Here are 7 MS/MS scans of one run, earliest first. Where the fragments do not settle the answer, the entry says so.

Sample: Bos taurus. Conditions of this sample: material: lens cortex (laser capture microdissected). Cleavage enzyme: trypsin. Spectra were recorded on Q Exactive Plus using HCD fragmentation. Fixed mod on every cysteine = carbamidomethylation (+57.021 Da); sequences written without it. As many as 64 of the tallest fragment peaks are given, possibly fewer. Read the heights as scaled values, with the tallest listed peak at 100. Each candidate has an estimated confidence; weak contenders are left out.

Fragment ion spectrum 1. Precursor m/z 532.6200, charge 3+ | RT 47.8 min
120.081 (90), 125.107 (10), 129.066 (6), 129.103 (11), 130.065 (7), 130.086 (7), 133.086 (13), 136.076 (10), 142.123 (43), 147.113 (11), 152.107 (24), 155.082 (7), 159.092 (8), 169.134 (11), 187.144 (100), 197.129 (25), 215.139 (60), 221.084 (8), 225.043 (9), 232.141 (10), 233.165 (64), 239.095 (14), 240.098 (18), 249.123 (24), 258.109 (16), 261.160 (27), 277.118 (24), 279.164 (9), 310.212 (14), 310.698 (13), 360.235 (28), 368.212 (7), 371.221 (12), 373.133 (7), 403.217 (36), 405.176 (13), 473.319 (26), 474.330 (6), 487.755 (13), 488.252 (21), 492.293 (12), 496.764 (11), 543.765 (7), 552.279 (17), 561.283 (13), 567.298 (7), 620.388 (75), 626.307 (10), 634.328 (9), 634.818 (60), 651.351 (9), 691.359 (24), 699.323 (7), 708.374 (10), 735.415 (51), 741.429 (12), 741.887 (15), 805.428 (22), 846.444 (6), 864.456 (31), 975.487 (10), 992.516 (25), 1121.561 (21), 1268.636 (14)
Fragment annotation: 147.113 is y1 +K, 360.235 is y3 +GR, 473.319 is y4 +L, 620.388 is y5 +F, 310.698 is y5 2+, 735.415 is y6 +N(+0.98), 368.212 is y6 2+, 864.456 is y7 +E, 992.516 is y8 +Q, 496.764 is y8 2+, 1121.561 is y9 +E, 561.283 is y9 2+, 1268.636 is y10 +F, 634.818 is y10 2+, 691.359 is y11 2+ +I, 741.887 is y12 2+ +T, 215.139 is b2 +LT, 129.103 is y1-H2O, 130.086 is y1-NH3, 846.444 is y7-H2O, 975.487 is y8-NH3, 487.755 is y8-H2O 2+, 488.252 is y8-NH3 2+, 552.279 is y9-H2O 2+, 626.307 is y10-NH3 2+, 197.129 is b2-H2O, 310.212 is b3-H2O, 187.144 is a2, 233.165 is IF-CO internal, 240.098 is EQ-H2O internal, 249.123 is FE-CO internal, 258.109 is EQ internal, 261.160 is IF internal, 277.118 is FE internal, 373.133 is QEN(+0.98) internal, 405.176 is FEQ internal, 120.081 is F immonium
Plausible peptides: {"LTIFEQEN(+0.98)FLGRK": 0.99}
PTMs: deamidation on N8
Molecular formula: C73H114N18O22
Theoretical neutral mass: 1594.8355 Da
Mass error: +1.7 ppm
Bonds covered: 11 of 12
Observed mass: 1594.838 Da
Residues whose order the peaks leave open: G11-R12

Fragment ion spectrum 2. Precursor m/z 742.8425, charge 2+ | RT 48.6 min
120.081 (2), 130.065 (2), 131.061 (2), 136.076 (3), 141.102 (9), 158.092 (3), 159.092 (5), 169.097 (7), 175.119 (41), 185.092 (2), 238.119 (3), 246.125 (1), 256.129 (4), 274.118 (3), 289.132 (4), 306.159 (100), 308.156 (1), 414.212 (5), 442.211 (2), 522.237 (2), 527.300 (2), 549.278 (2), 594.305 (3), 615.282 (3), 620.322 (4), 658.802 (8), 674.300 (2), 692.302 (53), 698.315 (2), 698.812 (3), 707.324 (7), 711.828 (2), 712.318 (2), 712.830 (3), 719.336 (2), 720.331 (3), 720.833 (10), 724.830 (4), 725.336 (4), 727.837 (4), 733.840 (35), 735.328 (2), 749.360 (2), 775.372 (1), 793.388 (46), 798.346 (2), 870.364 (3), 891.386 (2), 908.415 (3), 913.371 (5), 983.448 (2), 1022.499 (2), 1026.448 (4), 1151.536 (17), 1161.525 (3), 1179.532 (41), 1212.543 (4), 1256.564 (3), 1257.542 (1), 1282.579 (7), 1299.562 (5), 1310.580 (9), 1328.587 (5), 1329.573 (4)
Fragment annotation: 175.119 is y1 +R, 306.159 is y2 +M, 522.237 is y4 +SE, 793.388 is y7 +TGL, 615.282 is y10 2+ +WID(+21.98), 658.802 is y11 2+ +S, 707.324 is y12 2+ +P, 169.097 is b2 +AP, 256.129 is b3 +S, 442.211 is b4 +W, 692.302 is b6 +ID(+21.98), 1179.532 is b11, 1310.580 is b12 +M, 158.092 is y1-NH3, 289.132 is y2-NH3, 775.372 is y7-H2O, 913.371 is y8-NH3, 1026.448 is y9-NH3, 1212.543 is y10-NH3, 1299.562 is y11-NH3, 698.315 is y12-H2O 2+, 698.812 is y12-NH3 2+, 238.119 is b3-H2O, 1161.525 is b11-H2O, 141.102 is a2, 414.212 is a4, 1151.536 is a11, 1282.579 is a12, 733.840 is precursor-H2O 2+, 185.092 is PS internal, 246.125 is SW-CO internal, 274.118 is SW internal, 159.092 is W immonium
Plausible peptides: {"APSWIDTGLSEMR plus a sodium ion in place of a proton (+21.982 Da), site not determined": 0.90}
Observed mass: 1483.670 Da

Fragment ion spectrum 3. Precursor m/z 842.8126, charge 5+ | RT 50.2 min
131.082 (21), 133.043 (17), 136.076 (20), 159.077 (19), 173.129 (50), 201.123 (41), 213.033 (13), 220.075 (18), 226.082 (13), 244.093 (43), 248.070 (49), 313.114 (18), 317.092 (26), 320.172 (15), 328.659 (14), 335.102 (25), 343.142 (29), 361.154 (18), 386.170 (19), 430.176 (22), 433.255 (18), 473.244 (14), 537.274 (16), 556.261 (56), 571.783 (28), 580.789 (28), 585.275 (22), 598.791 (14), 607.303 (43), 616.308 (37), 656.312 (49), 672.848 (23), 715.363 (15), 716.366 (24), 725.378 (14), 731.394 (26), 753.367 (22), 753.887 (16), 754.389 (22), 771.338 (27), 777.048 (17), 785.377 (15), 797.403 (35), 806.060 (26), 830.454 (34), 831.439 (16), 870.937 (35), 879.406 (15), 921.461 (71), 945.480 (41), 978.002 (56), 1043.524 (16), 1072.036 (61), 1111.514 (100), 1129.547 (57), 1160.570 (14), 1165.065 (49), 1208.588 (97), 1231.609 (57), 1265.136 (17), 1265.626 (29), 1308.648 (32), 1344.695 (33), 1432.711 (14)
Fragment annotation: 585.275 is y5, 656.312 is y6 +A, 328.659 is y6 2+, 771.338 is y7 +D, 386.170 is y7 2+, 1111.514 is y11, 556.261 is y11 2+, 725.378 is y14 2+ +PKI, 753.887 is y15 2+ +G, 797.403 is y16 2+ +S, 870.937 is y17 2+ +F, 921.461 is y18 2+ +T, 978.002 is y19 2+ +L, 1043.524 is y20 2+ +M, 1072.036 is y21 2+ +G, 1129.547 is y22 2+ +D, 753.367 is y22 3+, 1165.065 is y23 2+ +A, 777.048 is y23 3+, 1208.588 is y24 2+ +S, 806.060 is y24 3+, 1265.136 is y25 2+ +L, 1308.648 is y26 2+ +S, 320.172 is b2 +YR, 433.255 is b3 +L, 830.454 is b7, 945.480 is b8 +D, 473.244 is b8 2+, 537.274 is b9 2+ +Q, 1160.570 is b10 +S, 580.789 is b10 2+, 1231.609 is b11 +A, 616.308 is b11 2+, 1344.695 is b12 +L, 672.848 is b12 2+, 716.366 is b13 2+ +S, 1432.711 is y14-NH3, 571.783 is b10-H2O 2+, 607.303 is b11-H2O 2+, 131.082 is SA-CO internal, 159.077 is SA internal, 173.129 is LS-CO internal, 201.123 is LS internal, 220.075 is SC-CO internal, 244.093 is DQ internal, 248.070 is SC internal, 317.092 is SCS-H2O internal, 335.102 is SCS internal, 343.142 is LSC-H2O internal, 361.154 is LSC internal, 133.043 is C(cam) immonium, 136.076 is Y immonium, 754.389 is y15 2+ 13C
Plausible peptides: {"YRLPSNVDQSALSCSLSADGMLTFSGPKIPSGVDAGHSER as its M+3 isotope": 0.99}
PTMs: only the fixed ones
Molecular formula: C178H284N52O62S2
Theoretical neutral mass: 4206.0110 Da
Bonds covered: 26 of 39
Observed mass: 4209.027 Da (M+3 peak)
Residues whose order the peaks leave open: Y1-R2, P4-V7, P27-I29, P30-V33, G36-R40

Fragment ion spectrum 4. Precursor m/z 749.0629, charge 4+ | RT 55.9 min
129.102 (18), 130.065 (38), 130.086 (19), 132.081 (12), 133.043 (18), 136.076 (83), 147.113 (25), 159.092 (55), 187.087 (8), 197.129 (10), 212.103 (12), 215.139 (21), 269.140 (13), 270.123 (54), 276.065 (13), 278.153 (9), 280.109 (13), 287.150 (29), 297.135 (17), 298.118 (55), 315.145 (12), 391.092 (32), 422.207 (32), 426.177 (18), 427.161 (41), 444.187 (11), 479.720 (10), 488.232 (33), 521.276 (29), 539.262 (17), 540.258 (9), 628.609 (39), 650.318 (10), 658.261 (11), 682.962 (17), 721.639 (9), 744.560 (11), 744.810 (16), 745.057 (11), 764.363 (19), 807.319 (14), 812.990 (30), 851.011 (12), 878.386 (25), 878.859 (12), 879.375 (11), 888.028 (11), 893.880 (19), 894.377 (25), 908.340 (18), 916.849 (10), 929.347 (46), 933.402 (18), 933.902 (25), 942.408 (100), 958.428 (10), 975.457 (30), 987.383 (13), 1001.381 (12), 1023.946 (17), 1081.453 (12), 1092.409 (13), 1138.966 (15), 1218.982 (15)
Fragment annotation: no ion series assigned
Plausible peptides: no confident match
Observed mass: 2992.222 Da

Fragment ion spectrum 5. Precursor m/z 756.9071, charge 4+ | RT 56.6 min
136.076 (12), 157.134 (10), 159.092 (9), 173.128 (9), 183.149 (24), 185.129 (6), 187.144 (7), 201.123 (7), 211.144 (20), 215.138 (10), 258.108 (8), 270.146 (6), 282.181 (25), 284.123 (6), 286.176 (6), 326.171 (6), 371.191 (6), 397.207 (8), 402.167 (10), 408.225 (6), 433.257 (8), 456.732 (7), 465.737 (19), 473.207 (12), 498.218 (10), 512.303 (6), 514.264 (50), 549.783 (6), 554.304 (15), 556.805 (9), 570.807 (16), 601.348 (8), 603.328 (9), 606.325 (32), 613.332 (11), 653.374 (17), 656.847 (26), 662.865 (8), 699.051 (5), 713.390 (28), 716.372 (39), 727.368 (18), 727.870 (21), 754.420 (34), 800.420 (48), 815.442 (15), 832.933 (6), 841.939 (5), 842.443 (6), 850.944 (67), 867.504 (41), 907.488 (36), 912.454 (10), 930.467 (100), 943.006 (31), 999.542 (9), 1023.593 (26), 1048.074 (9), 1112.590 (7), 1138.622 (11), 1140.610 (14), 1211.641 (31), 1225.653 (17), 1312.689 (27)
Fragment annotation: 554.304 is y5, 653.374 is y6 +V, 754.420 is y7 +T, 867.504 is y8 +L, 1023.593 is y10 +GV, 512.303 is y10 2+, 1138.622 is y11 +D, 1225.653 is y12 +S, 613.332 is y12 2+, 1312.689 is y13 +S, 656.847 is y13 2+, 850.944 is y17 2+, 907.488 is y18 2+ +I, 943.006 is y19 2+ +A, 999.542 is y20 2+ +L, 1048.074 is y21 2+ +P, 699.051 is y21 3+, 433.257 is b3 +YRI, 601.348 is b5 +PA, 716.372 is b6 +D, 815.442 is b7 +V, 408.225 is b7 2+, 930.467 is b8 +D, 465.737 is b8 2+, 514.264 is b9 2+ +P, 1140.610 is b10 +L, 570.807 is b10 2+, 1211.641 is b11 +A, 606.325 is b11 2+, 662.865 is b12 2+ +I, 713.390 is b13 2+ +T, 800.420 is b15 2+ +SS, 841.939 is y17-H2O 2+, 912.454 is b8-H2O, 456.732 is b8-H2O 2+, 157.134 is LA-CO internal, 173.128 is SL-CO internal, 183.149 is IP-CO internal, 185.129 is LA internal, 187.144 is IT-CO internal, 201.123 is SL internal, 211.144 is IP internal, 215.138 is IT internal, 282.181 is IPA internal, 284.123 is PAD internal, 286.176 is AIT internal, 326.171 is DPL internal, 397.207 is IPAD internal, 498.218 is PADVD internal, 136.076 is Y immonium, 842.443 is y17-H2O 2+ 13C
Plausible peptides: {"YRIPADVDPLAITSSLSSDGVLTVN(-17.03)GPRK": 0.70}
Observed mass: 3023.599 Da

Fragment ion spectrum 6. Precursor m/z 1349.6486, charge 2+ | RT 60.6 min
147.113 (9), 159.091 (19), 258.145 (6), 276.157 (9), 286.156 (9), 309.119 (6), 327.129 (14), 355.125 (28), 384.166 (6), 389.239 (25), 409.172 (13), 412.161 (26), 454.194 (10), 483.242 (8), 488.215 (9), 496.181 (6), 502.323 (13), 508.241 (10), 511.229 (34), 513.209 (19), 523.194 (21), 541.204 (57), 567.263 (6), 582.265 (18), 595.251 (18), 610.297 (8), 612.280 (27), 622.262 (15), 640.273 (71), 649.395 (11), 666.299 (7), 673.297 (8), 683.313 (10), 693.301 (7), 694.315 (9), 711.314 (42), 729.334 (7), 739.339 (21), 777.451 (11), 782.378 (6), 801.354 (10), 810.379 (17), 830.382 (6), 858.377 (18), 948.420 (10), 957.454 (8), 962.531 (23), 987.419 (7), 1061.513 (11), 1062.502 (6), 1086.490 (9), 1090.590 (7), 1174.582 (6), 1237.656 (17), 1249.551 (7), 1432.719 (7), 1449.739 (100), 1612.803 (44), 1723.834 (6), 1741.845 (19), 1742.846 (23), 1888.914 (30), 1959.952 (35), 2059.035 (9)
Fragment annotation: 147.113 is y1 +K, 276.157 is y2 +E, 389.239 is y3 +L, 502.323 is y4 +I, 649.395 is y5 +F, 777.451 is y6 +Q, 962.531 is y8 +GQ, 1090.590 is y9 +Q, 1237.656 is y10 +F, 1449.739 is y12 +PD, 1612.803 is y13 +Y, 1741.845 is y14 +E, 1888.914 is y15 +F, 1959.952 is y16 +A, 2059.035 is y17 +V, 454.194 is b5, 640.273 is b6 +W, 739.339 is b7 +V, 810.379 is b8 +A, 957.454 is b9 +F, 1086.490 is b10 +E, 1249.551 is b11 +Y, 258.145 is y2-H2O, 1432.719 is y12-NH3, 1723.834 is y14-H2O, 622.262 is b6-H2O, 612.280 is a6, 286.156 is WV internal, 355.125 is EN(-17.03)GA internal, 412.161 is N(-17.03)GAW internal, 488.215 is PDFQ internal, 673.297 is PDFQGQ internal, 159.091 is W immonium, 1742.846 is y14 13C
Plausible peptides: {"VEN(-17.03)GAWVAFEYPDFQGQQFILEK": 0.70}
Observed mass: 2697.283 Da

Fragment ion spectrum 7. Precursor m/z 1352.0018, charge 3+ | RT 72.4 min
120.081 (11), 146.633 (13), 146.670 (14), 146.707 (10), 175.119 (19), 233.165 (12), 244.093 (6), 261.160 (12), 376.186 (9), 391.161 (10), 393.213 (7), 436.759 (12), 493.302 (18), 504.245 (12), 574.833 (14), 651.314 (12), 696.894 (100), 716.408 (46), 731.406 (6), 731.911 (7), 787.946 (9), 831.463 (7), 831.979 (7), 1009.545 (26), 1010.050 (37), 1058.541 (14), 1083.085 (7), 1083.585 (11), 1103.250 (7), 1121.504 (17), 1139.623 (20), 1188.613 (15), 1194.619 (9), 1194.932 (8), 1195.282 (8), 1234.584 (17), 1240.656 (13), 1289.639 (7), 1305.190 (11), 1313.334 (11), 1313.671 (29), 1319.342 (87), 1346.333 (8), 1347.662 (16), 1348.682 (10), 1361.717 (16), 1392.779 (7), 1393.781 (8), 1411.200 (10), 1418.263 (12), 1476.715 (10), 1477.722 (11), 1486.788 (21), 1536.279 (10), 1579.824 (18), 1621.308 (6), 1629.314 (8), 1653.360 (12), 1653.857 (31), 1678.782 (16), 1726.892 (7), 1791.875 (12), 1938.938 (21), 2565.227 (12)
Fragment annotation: 175.119 is y1 +R, 716.408 is y6, 436.759 is y7 2+ +R, 493.302 is y8 2+ +L, 574.833 is y9 2+ +Y, 1392.779 is y11 +PF, 696.894 is y11 2+, 1058.541 is y18 2+, 1188.613 is y20 2+ +LF, 1289.639 is y22 2+ +SD, 261.160 is b2 +LF, 376.186 is b3 +D, 504.245 is b4 +Q, 651.314 is b5 +F, 1121.504 is b9, 1234.584 is b10 +L, 1347.662 is b11 +L, 1476.715 is b12 +E, 1678.782 is b14 +SD, 1938.938 is b16 +LF, 731.406 is y12-H3PO4 2+, 787.946 is y13-H3PO4 2+, 831.463 is y14-H3PO4 2+, 1009.545 is y18-H3PO4 2+, 1083.085 is y19-H3PO4 2+, 1139.623 is y20-H3PO4 2+, 1240.656 is y22-H3PO4 2+, 1361.717 is y24-H3PO4 2+, 1418.263 is y25-H3PO4 2+, 1486.788 is y26-H3PO4 2+, 1579.824 is y28-H3PO4 2+, 1653.360 is y29-H3PO4 2+, 1726.892 is y30-H3PO4 2+, 233.165 is a2, 1319.342 is precursor-H3PO4 3+, 1346.333 is precursor-NH3 3+, 244.093 is DQ internal, 391.161 is FDQ internal, 120.081 is F immonium, 731.911 is y12-H3PO4 2+ 13C, 1010.050 is y18-H3PO4 2+ 13C, 1083.585 is y19-H3PO4 2+ 13C, 1393.781 is y11 13C, 1477.722 is b12 13C, 1653.857 is y29-H3PO4 2+ 13C
Plausible peptides: {"LFDQFFGEHLLESDLFPASTSLS(+79.97)PFYLRPPSFLR": 0.99}
PTMs: phosphorylation on S23
Molecular formula: C190H274N43O54P
Theoretical neutral mass: 4052.9754 Da
Mass error: +2.0 ppm
Bonds covered: 16 of 33
Observed mass: 4052.984 Da
Residues whose order the peaks leave open: L1-F2, F6-H9, S13-D14, L15-F16, P17-S23, P24-F25, P29-L33